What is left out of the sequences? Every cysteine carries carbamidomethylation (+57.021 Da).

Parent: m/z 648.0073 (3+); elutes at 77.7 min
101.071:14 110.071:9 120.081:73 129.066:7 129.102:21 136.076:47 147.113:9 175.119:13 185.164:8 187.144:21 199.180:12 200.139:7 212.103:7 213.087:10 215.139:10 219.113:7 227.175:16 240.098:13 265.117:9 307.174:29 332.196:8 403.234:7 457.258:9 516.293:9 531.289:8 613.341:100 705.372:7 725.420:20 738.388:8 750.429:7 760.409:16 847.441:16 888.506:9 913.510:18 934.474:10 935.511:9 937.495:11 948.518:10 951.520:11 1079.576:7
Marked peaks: 101.07 imm. Q | 120.08 imm. F | 175.12 y1 | 199.18 a2 | 212.10 internal PN | 213.09 internal PD | 227.18 b2 | 307.17 y6^2 | 516.29 y5 | 613.34 y6 | 725.42 b6 | 760.41 y7 | 847.44 y8 | 934.47 y9 | 937.50 b8
Candidate: LLIQQEPDASSFPNGGIR [0.99]
Molecular formula: C85H136N24O28
Monoisotopic mass: 1940.9956 Da
Precursor error: +2.3 ppm
Explained intensity: 56%
Cleavages seen: 9 of 17
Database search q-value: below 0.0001
Residues whose order the peaks leave open: I3-E6, P7-D8, N14-I17

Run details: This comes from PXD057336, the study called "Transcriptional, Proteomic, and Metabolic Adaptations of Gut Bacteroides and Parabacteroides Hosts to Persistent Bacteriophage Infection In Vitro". The proteins underwent trypsin digestion. The mass spectrometer used was Orbitrap Exploris 480, with HCD as the fragmentation method.